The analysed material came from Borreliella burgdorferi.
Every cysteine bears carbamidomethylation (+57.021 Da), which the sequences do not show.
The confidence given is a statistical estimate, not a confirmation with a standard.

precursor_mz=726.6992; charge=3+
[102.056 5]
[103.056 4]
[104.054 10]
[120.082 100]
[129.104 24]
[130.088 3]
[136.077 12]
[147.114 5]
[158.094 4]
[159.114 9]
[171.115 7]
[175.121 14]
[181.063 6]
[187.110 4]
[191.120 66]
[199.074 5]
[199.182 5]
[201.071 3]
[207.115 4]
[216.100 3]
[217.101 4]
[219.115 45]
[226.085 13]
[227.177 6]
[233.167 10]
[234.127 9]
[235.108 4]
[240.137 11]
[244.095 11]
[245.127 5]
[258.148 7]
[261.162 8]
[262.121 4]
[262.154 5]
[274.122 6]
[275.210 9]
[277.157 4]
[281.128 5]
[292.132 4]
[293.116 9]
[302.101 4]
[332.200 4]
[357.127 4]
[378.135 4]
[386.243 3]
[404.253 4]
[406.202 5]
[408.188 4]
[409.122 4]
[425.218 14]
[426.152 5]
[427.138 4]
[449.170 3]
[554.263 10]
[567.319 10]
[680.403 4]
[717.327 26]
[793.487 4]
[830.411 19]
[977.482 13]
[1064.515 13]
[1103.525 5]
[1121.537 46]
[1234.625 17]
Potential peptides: no peptide assigned